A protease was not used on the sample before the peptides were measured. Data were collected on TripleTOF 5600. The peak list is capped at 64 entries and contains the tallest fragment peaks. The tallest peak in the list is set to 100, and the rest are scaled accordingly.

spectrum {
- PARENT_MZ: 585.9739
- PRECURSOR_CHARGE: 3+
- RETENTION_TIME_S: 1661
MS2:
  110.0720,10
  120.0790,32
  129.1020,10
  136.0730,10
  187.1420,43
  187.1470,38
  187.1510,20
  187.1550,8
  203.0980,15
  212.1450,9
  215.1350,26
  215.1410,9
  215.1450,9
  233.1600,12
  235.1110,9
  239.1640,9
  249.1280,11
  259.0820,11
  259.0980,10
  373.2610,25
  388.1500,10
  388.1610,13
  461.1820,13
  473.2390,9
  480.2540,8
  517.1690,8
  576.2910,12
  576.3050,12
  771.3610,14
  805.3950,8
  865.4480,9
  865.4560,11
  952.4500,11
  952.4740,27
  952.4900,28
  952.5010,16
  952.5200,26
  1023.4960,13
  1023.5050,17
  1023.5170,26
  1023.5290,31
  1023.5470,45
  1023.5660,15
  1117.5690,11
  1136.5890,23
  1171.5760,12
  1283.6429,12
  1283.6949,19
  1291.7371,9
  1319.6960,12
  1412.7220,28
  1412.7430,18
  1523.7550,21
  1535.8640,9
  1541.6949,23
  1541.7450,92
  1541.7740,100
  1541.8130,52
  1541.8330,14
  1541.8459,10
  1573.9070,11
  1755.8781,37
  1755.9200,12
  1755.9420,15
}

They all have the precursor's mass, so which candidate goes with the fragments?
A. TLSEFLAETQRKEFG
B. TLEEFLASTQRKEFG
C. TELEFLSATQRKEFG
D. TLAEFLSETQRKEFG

Answer B: TLEEFLASTQRKEFG.

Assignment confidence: secure
What each peak is:
1541.7450: y13
187.1420: a2
1755.8781: precursor
120.0790: imm(F)
1412.7220: y12
952.4900: y8
1023.5170: y9
1136.5890: y10
1523.7550: y13-18
1283.6949: y11
771.3610: y13^2
865.4560: y7
215.1410: b2
473.2390: b4
480.2540: y4